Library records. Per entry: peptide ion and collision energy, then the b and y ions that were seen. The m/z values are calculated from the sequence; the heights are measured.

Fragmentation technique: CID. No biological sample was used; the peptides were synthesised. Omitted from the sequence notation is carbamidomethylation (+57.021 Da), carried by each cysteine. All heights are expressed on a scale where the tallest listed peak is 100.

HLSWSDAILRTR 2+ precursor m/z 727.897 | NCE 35
251.150 100 b2
276.167 18 y2
338.182 19 b3
363.664 6 b6++
365.240 15 y6++
399.182 6 b7++
432.268 12 y3
466.270 5 y8++
512.267 13 b9++
524.262 18 b4
545.352 24 y4
559.309 16 y9++
590.317 20 b10++
602.825 91 y10++
611.294 24 b5
640.841 36 b11++
658.436 18 y5
659.367 59 y11++
729.473 3 y6
797.358 10 b7
844.500 14 y7
910.442 12 b8
931.532 20 y8
1023.526 11 b9
1117.611 10 y9
1179.627 16 b10
1204.643 30 y10
1280.675 27 b11
1317.727 8 y11

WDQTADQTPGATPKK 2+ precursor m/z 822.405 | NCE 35
275.208 1 y2
302.114 5 b2
349.713 1 y7++
372.261 27 y3
400.237 1 y8++
430.172 16 b3
464.267 4 y9++
473.308 21 y4
531.220 11 b4
544.345 2 y5
557.299 4 y11++
601.367 6 y6
602.257 11 b5
607.822 4 y12++
671.852 48 y13++
698.420 100 y7
717.284 46 b6
729.365 24 y14++
749.352 5 b14++
799.467 37 y8
845.342 5 b7
927.526 65 y9
946.390 14 b8
1042.553 58 y10
1043.443 28 b9
1100.464 1 b10
1113.590 34 y11
1171.501 9 b11
1214.638 26 y12
1272.549 18 b12
1342.696 3 y13
1369.602 1 b13
1457.723 1 y14
1497.697 4 b14

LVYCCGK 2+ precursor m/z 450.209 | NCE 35
147.113 1 y1
204.134 1 y2
213.160 22 b2
262.601 1 y4++
344.133 10 y5++
364.165 2 y3
376.223 2 b3
393.667 8 y6++
524.196 6 y4
536.254 1 b4
687.259 100 y5
696.284 1 b5
753.306 2 b6
786.327 17 y6

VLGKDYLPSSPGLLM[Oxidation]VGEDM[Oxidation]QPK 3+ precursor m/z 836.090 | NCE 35
244.166 2 y2
257.155 1 b5++
260.133 1 y4++
270.181 1 b3
317.647 1 y5++
372.224 2 y3
382.168 1 y6++
395.229 1 b7++
398.276 1 b4
460.213 1 y8++
487.271 1 b9++
513.303 2 b5
519.260 8 y4
533.731 6 y9++
579.314 1 b11++
590.273 8 y10++
607.824 1 b12++
634.286 13 y5
646.815 3 y11++
664.366 7 b13++
675.326 1 y12++
676.366 6 b6
720.909 9 b14++
723.852 81 y13++
763.329 17 y6
767.368 14 y14++
789.451 90 b7
794.426 17 b15++
810.884 2 y15++
820.351 71 y7
843.960 1 b16++
859.410 100 y16++
872.471 5 b17++
886.503 1 b8
915.952 8 y17++
919.419 33 y8
936.992 6 b18++
973.535 6 b9
994.506 7 b19++
997.484 4 y18++
1060.567 32 b10
1066.454 30 y9
1068.024 12 b20++
1119.045 2 y20++
1132.053 28 b21++
1147.556 8 y21++
1157.620 1 b11
1179.538 12 y10
1180.579 8 b22++
1214.642 2 b12
1292.622 1 y11
1327.726 7 b13
1349.644 1 y12
1440.810 3 b14
1446.697 3 y13
1533.729 1 y14
1587.845 1 b15
1620.761 1 y15
1686.913 1 b16
1743.935 1 b17
1993.961 1 y18